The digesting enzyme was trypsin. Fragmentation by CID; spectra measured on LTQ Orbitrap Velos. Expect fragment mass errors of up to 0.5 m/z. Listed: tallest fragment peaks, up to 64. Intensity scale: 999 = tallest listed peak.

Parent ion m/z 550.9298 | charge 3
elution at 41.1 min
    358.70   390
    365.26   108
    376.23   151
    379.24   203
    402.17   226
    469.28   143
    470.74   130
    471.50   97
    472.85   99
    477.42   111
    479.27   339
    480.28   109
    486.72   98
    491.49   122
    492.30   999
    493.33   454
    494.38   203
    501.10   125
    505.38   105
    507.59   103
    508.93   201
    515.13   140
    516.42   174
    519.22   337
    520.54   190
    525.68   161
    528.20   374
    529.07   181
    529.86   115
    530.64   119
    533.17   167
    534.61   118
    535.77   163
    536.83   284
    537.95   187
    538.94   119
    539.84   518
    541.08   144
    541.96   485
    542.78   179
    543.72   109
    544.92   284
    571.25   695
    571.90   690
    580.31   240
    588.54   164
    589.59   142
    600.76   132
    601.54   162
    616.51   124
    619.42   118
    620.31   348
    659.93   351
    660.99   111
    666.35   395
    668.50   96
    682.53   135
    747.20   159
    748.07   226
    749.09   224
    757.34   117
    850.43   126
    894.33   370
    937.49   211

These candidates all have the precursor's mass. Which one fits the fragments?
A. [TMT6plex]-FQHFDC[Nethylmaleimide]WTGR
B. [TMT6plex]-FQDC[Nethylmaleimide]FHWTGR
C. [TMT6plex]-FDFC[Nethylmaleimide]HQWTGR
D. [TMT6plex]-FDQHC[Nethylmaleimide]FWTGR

Best fit: D
Count of matched b and y ions: 4 for A, 6 for B, 4 for C and 11 for D.

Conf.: very strong, 99%
Identified fragments: b4++ = 379.24; b2 = 492.30; y7++ = 516.42; y4 = 519.22; y8++ = 580.31; b3 = 620.31; b7++ = 659.93; y5 = 666.35; b4 = 757.34; y6 = 894.33